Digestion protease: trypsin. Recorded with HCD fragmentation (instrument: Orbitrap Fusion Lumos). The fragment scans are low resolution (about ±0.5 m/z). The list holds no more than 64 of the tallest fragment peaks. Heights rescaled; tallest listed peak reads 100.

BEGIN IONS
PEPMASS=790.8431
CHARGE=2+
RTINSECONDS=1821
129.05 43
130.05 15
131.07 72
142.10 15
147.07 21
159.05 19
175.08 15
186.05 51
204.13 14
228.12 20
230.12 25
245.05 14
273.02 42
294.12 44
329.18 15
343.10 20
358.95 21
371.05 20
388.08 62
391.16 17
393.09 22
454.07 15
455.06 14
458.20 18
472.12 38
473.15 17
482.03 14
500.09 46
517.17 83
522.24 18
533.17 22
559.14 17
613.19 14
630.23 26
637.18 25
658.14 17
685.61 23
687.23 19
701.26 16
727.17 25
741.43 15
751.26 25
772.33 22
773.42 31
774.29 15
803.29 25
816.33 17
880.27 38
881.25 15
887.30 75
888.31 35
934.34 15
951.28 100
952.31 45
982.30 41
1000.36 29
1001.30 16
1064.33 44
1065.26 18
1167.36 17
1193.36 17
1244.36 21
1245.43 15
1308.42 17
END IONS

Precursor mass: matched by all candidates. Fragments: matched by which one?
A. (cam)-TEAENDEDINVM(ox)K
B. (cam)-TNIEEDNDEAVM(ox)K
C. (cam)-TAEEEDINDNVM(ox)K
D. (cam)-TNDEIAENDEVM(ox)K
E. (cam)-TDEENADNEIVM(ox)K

D
b and y ions matched to peaks: 5 for A, 6 for B, 6 for C, 18 for D and 4 for E.

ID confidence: 85%
Labelled peaks:
y1 +K 147.07
y2 +M(ox) 294.12
y3 +V 393.09
y4 +E 522.24
y5 +D 637.18
y6 +N 751.26
y7 +E 880.27
y8 +A 951.28
y9 +I 1064.33
y10 +E 1193.36
y11 +D 1308.42
b1 +(cam)-T 159.05
b2 +N 273.02
b3 +D 388.08
b4 +E 517.17
b5 +I 630.23
b6 +A 701.26
y1-18 129.05
y8-17 934.34
b3-17 371.05
b4-17 500.09
b5-17 613.19
a1 131.07
a2 245.05
y7+i 881.25
y8+i 952.31
y9+i 1065.26